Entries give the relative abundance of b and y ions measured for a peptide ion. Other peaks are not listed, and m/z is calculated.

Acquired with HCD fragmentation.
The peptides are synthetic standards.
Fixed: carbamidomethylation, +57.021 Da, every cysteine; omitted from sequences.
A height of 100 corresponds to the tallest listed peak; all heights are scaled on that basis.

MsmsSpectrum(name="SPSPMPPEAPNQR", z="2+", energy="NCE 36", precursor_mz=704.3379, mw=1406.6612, ions={
    175.119: (3, "y1"),
    185.092: (26, "b2"),
    272.124: (11, "b3"),
    369.177: (9, "b4"),
    406.206: (28, "y7++"),
    454.733: (84, "y8++"),
    500.217: (4, "b5"),
    514.273: (13, "y4"),
    585.310: (29, "y5"),
    714.353: (8, "y6"),
    811.406: (41, "y7"),
    908.458: (100, "y8"),
    1039.499: (11, "y9"),
    1136.552: (24, "y10"),
    1223.584: (14, "y11")
})

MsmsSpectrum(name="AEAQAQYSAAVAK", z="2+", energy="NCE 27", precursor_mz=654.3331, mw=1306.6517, ions={
    147.113: (6, "y1"),
    201.087: (61, "b2"),
    218.150: (24, "y2"),
    272.124: (25, "b3"),
    317.218: (9, "y3"),
    388.255: (9, "y4"),
    400.183: (18, "b4"),
    454.745: (1, "y9++"),
    459.293: (9, "y5"),
    471.220: (16, "b5"),
    518.775: (11, "y10++"),
    546.325: (27, "y6"),
    554.293: (20, "y11++"),
    599.278: (6, "b6"),
    618.815: (2, "y12++"),
    709.388: (53, "y7"),
    762.342: (4, "b7"),
    837.446: (55, "y8"),
    908.484: (100, "y9"),
    920.411: (1, "b9"),
    991.448: (3, "b10"),
    1036.542: (20, "y10"),
    1107.579: (24, "y11")
})

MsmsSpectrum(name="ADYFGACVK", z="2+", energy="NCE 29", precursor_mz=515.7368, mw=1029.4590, ions={
    147.113: (4, "y1"),
    187.071: (15, "b2"),
    246.181: (5, "y2"),
    341.173: (3, "y6++"),
    350.135: (19, "b3"),
    406.212: (9, "y3"),
    422.705: (6, "y7++"),
    477.249: (8, "y4"),
    534.270: (100, "y5"),
    681.339: (70, "y6"),
    844.402: (31, "y7"),
    959.429: (8, "y8")
})

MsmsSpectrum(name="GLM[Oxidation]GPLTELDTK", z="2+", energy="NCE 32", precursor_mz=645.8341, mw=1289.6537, ions={
    147.113: (11, "y1"),
    171.113: (35, "b2"),
    248.160: (39, "y2"),
    318.148: (25, "b3"),
    363.187: (16, "y3"),
    375.170: (9, "b4"),
    458.753: (19, "y8++"),
    472.222: (2, "b5"),
    476.271: (18, "y4"),
    560.781: (30, "y10++"),
    585.307: (3, "b6"),
    605.314: (20, "y5"),
    617.323: (7, "y11++"),
    706.362: (36, "y6"),
    819.446: (9, "y7"),
    916.499: (49, "y8"),
    973.520: (100, "y9"),
    1120.555: (14, "y10")
})

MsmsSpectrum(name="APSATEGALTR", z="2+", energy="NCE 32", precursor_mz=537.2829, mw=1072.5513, ions={
    169.097: (27, "b2"),
    175.119: (5, "y1"),
    256.129: (20, "b3"),
    276.167: (4, "y2"),
    327.166: (8, "b4"),
    374.203: (3, "y7++"),
    389.251: (5, "y3"),
    428.214: (3, "b5"),
    460.288: (5, "y4"),
    501.764: (100, "y10++"),
    517.309: (41, "y5"),
    557.257: (2, "b6"),
    646.352: (30, "y6"),
    747.400: (52, "y7"),
    818.437: (34, "y8"),
    905.469: (83, "y9"),
    1002.521: (5, "y10")
})

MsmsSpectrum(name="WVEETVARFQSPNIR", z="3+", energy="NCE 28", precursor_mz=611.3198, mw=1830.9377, ions={
    175.119: (2, "y1"),
    286.155: (8, "b2"),
    415.198: (1, "b3"),
    509.283: (2, "y8++"),
    544.802: (8, "y9++"),
    586.331: (2, "y5"),
    594.336: (7, "y10++"),
    644.860: (15, "y11++"),
    709.381: (20, "y12++"),
    773.902: (100, "y13++"),
    823.436: (25, "y14++"),
    861.458: (1, "y7")
})

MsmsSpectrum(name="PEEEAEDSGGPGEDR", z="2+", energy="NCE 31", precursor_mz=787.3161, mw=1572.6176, ions={
    175.119: (23, "y1"),
    227.103: (94, "b2"),
    290.146: (26, "y2"),
    356.145: (71, "b3"),
    476.210: (3, "y4"),
    485.188: (55, "b4"),
    556.225: (32, "b5"),
    573.263: (35, "y5"),
    630.284: (29, "y6"),
    685.268: (26, "b6"),
    687.306: (52, "y7"),
    774.338: (94, "y8"),
    800.294: (29, "b7"),
    887.326: (6, "b8"),
    889.365: (87, "y9"),
    944.348: (6, "b9"),
    1001.369: (6, "b10"),
    1018.407: (84, "y10"),
    1089.444: (100, "y11"),
    1218.487: (52, "y12"),
    1284.486: (3, "b13"),
    1347.530: (71, "y13"),
    1476.572: (19, "y14")
})

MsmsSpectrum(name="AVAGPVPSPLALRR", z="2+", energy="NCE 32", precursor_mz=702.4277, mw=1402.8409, ions={
    171.113: (37, "b2"),
    175.119: (51, "y1"),
    242.150: (9, "b3"),
    299.171: (13, "b4"),
    331.220: (3, "y2"),
    396.224: (26, "b5"),
    455.285: (64, "y8++"),
    495.293: (15, "b6"),
    515.341: (4, "y4"),
    553.346: (35, "y10++"),
    581.856: (67, "y11++"),
    617.375: (100, "y12++"),
    666.909: (11, "y13++"),
    679.377: (4, "b8"),
    725.478: (14, "y6"),
    812.510: (6, "y7"),
    909.563: (88, "y8"),
    1008.631: (5, "y9"),
    1105.684: (14, "y10"),
    1162.705: (6, "y11"),
    1229.736: (19, "b13"),
    1233.743: (8, "y12")
})

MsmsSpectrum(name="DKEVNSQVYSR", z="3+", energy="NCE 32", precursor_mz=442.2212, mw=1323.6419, ions={
    175.119: (26, "y1"),
    244.129: (7, "b2"),
    262.151: (20, "y2"),
    262.645: (4, "y4++"),
    293.645: (4, "b5++"),
    337.161: (9, "b6++"),
    373.172: (12, "b3"),
    425.214: (100, "y3"),
    472.240: (19, "b4"),
    524.283: (65, "y4"),
    586.283: (10, "b5"),
    652.341: (4, "y5"),
    673.315: (7, "b6"),
    739.373: (5, "y6"),
    801.374: (6, "b7"),
    853.416: (3, "y7")
})

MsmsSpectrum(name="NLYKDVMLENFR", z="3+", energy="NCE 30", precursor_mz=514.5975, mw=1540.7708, ions={
    175.119: (9, "y1"),
    228.134: (13, "b2"),
    322.187: (8, "y2"),
    339.682: (6, "y5++"),
    391.198: (9, "b3"),
    405.202: (3, "y6++"),
    436.230: (42, "y3"),
    565.273: (100, "y4"),
    576.298: (15, "y9++"),
    634.320: (16, "b5"),
    657.829: (23, "y10++"),
    678.357: (99, "y5"),
    714.371: (4, "y11++"),
    733.388: (37, "b6"),
    809.397: (29, "y6"),
    864.428: (18, "b7"),
    908.466: (10, "y7"),
    977.512: (1, "b8"),
    1023.493: (31, "y8"),
    1151.588: (2, "y9")
})

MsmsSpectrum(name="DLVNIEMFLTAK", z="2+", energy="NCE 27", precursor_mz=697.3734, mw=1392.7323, ions={
    147.113: (10, "y1"),
    218.150: (6, "y2"),
    229.118: (100, "b2"),
    319.198: (14, "y3"),
    328.187: (24, "b3"),
    420.220: (4, "y7++"),
    432.282: (10, "y4"),
    442.230: (21, "b4"),
    555.314: (10, "b5"),
    579.350: (12, "y5"),
    583.318: (3, "y10++"),
    710.391: (24, "y6"),
    839.433: (78, "y7"),
    952.517: (39, "y8"),
    1066.560: (100, "y9"),
    1165.629: (21, "y10"),
    1176.597: (5, "b10")
})

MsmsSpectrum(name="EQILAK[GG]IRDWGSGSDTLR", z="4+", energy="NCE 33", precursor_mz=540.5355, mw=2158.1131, ions={
    175.119: (37, "y1"),
    258.108: (46, "b2"),
    288.203: (23, "y2"),
    296.158: (5, "y5++"),
    368.185: (4, "y7++"),
    371.193: (17, "b3"),
    389.251: (93, "y3"),
    484.277: (6, "b4"),
    504.278: (100, "y4"),
    591.310: (65, "y5"),
    625.300: (9, "y11++"),
    648.331: (82, "y6"),
    681.842: (22, "y12++"),
    712.886: (6, "b11++"),
    735.363: (26, "y7"),
    784.913: (6, "b13++"),
    792.385: (13, "y8"),
    802.911: (11, "y13++"),
    838.429: (31, "y14++"),
    894.971: (9, "y15++")
})

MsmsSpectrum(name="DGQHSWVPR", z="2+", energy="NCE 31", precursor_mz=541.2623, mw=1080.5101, ions={
    173.056: (6, "b2"),
    175.119: (9, "y1"),
    272.172: (48, "y2"),
    301.114: (4, "b3"),
    371.240: (19, "y3"),
    391.209: (63, "y6++"),
    438.173: (17, "b4"),
    455.238: (2, "y7++"),
    483.749: (39, "y8++"),
    525.205: (13, "b5"),
    557.319: (39, "y4"),
    644.352: (100, "y5"),
    711.284: (8, "b6"),
    781.410: (50, "y6"),
    810.353: (11, "b7"),
    909.469: (2, "y7")
})